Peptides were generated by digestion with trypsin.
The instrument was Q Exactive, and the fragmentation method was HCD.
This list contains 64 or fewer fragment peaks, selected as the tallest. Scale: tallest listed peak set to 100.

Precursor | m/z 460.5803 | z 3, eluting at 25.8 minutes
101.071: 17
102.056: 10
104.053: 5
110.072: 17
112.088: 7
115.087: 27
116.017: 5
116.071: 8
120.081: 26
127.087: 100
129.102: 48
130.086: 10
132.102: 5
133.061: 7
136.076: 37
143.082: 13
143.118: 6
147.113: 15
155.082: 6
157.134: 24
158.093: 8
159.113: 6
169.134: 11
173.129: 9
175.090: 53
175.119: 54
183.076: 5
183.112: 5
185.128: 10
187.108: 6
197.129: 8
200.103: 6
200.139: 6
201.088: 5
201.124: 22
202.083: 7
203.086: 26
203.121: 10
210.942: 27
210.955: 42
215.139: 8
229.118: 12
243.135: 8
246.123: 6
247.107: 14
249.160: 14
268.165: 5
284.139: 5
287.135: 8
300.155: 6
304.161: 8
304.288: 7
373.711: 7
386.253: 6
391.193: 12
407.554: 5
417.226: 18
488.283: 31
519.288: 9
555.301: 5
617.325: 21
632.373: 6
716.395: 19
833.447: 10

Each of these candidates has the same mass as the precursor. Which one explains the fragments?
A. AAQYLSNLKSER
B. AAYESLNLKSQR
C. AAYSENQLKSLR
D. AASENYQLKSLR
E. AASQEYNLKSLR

Answer: A
Matched b and y ions: 10 for A, 2 for B, 2 for C, 2 for D and 2 for E.

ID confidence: firm
Matched peaks: y1 = 175.119, y2 = 304.161, y3 = 391.193, y4 = 519.288, y5 = 632.373, y6(2+) = 373.711, y7 = 833.447, y7(2+) = 417.226, y9(2+) = 555.301, b2 = 143.082, y1-17 = 158.093, y2-17 = 287.135, a2 = 115.087, imm(Q) = 101.071, imm(E) = 102.056, imm(R-17) = 112.088, imm(Y) = 136.076